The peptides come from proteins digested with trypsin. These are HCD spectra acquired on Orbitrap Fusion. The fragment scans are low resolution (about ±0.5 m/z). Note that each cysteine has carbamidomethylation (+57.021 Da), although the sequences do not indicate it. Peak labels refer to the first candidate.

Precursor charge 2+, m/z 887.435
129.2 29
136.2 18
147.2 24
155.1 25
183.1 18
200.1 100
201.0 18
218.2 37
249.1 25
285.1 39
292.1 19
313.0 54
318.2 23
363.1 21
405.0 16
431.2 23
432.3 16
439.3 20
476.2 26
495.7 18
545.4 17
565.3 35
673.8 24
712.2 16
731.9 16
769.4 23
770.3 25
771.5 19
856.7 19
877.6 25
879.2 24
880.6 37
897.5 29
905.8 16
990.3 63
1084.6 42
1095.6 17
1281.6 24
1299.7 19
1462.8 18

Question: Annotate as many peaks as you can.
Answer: y1 (147.2), y2 (218.2), y5 (565.3), y7 (769.4), y8 (897.5), b3 (200.1), b5 (476.2), b8 (877.6), y11-NH3 (1281.6), b6-H2O (545.4), a4 (285.1), b2 or y1-H2O (129.2), imm. Y (136.2)

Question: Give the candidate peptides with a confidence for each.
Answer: GAALYSQWQGFFEAAK
Confidence in the match: secure, 99%

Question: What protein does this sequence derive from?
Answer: Transketolase (tkt, A0AAX3WE77), residues 324 to 339.

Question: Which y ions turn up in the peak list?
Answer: y1, y2, y5, y7 and y8.